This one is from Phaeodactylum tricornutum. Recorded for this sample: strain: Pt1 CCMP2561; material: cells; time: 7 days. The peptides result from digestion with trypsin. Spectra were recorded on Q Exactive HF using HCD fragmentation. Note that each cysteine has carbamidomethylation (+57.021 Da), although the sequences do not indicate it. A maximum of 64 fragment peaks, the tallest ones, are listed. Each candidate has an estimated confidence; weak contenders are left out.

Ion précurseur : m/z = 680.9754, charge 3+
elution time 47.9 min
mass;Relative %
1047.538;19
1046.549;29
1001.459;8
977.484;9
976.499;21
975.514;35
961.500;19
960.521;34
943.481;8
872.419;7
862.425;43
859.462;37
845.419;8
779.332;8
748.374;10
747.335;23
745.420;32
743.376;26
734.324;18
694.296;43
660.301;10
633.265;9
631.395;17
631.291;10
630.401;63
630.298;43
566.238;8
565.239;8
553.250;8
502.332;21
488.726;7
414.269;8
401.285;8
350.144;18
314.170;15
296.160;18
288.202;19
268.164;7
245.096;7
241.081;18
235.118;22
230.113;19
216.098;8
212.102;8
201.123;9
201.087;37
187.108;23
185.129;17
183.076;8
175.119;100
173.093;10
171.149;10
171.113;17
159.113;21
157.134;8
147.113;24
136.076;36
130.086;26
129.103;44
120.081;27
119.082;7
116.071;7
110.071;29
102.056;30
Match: TQEHHTIEEELGEM[Oxidation]WR, probability 90%
Modifications: oxidation on M14
Theoretical neutral mass: 2039.9007 Da
Protein: Uncharacterized protein (PTTT1_LOCUS8501, A0A8J9T027)
Species: Phaeodactylum tricornutum
Precursor neutral mass: 2039.904 Da
Marked peaks:
102.056 → immonium E
110.071 → immonium H
175.119 → y1
212.102 → b2-H2O
230.113 → b2
488.726 → b8²⁺
553.250 → b9²⁺
630.298 → y5-CH4SO
633.265 → b5
694.296 → y5
734.324 → b6
872.419 → y7-CH4SO